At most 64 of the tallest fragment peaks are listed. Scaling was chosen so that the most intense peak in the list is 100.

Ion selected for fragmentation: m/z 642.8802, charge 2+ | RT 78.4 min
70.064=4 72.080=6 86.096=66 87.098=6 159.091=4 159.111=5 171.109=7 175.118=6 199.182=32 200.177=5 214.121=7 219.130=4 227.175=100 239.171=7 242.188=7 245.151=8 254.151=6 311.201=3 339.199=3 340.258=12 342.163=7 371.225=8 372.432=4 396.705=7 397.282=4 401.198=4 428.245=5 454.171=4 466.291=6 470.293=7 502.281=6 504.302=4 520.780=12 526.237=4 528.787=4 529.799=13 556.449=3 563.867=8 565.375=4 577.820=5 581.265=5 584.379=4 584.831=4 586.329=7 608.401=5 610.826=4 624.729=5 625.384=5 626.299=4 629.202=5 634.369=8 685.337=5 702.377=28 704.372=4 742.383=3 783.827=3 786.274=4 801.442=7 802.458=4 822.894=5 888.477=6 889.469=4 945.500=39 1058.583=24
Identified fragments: 175.12 = y1, 702.38 = y6, 801.44 = y7, 888.48 = y8, 945.50 = y9, 1058.58 = y10, 529.80 = y10++, 586.33 = y11++, 227.18 = b2, 340.26 = b3, 397.28 = b4, 577.82 = y11-NH3++, 565.38 = b6-H2O, 199.18 = a2, 634.37 = precursor-NH3++, 72.08 = V immonium, 86.10 = L/I immonium, 87.10 = L/I immonium 13C
Candidates, best first:
1. ILLGSVAEEVVR (confidence 0.99)
Mods: none
Precursor mass error: +0.7 ppm
Explained intensity: 61%
Taxon: Haloferax mediterranei
Observed mass: 1283.746 Da

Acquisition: The sample originates from Haloferax mediterranei ATCC 33500. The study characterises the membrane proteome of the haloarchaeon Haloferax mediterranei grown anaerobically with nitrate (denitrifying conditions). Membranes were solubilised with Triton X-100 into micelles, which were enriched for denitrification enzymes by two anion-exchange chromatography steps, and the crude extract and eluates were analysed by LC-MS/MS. Experimental condition: strain: R-4 (ATCC 33500); material: membrane fraction (detergent micelles); genotype: wild type; treatment: anaerobic with 50 mM nitrate (denitrifying); time: 6 days anaerobic incubation; medium: 20% salt water with 0.5% yeast extract; extract: Triton X-100 solubilised membrane proteins; method: reversed-phase peptide LC, positive ESI QTOF, Auto MS/MS. enzyme=trypsin. Fragmented by CID.